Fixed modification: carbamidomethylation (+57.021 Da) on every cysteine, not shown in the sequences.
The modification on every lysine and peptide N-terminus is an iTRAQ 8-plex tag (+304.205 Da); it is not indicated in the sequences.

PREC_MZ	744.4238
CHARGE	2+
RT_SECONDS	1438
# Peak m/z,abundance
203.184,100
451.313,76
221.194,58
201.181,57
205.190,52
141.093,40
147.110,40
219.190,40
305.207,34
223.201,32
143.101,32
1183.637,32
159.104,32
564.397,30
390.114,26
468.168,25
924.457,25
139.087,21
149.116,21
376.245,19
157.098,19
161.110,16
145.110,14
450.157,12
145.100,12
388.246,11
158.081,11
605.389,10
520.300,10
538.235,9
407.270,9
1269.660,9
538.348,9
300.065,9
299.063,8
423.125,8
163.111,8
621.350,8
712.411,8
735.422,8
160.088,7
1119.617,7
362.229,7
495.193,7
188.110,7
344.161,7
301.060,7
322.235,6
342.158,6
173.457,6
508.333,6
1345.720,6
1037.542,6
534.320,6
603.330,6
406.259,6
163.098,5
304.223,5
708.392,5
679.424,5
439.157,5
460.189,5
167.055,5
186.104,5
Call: TNTSTDLK (99%)
Modifications: only the fixed ones; Molecular formula: C49[13C]14H110N16[15N]2O22; Calculated mass: 1486.8452 Da; Matched intensity: 16%; Backbone bonds with an ion: 7 of 7; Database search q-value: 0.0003; Precursor neutral mass: 1486.833 Da; Order taken from the database: none
Fragment ions: 406.26 [b(1)], 451.31 [y(1)], 520.30 [b(2)], 564.40 [y(2)], 603.33 [b(3)-18], 621.35 [b(3)], 679.42 [y(3)], 708.39 [b(4)], 735.42 [p-18(2+)], 924.46 [b(6)], 1037.54 [b(7)]

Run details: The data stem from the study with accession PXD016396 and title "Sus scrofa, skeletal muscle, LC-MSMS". This sample is of Sus scrofa domesticus origin. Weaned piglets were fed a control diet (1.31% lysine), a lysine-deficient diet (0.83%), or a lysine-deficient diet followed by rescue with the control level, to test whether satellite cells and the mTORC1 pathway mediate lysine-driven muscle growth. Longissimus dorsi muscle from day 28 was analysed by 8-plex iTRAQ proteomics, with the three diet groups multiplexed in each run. The sample: run type: fraction series; strain: Duroc x Landrace x Large White crossbred; material: longissimus dorsi skeletal muscle; multiplexed diets: control (1.31% lysine), lysine deficiency (0.83% lysine), lysine rescue, pooled reference; fraction: 8. Proteins were proteolysed with trypsin. Acquisition: HCD on Orbitrap Fusion.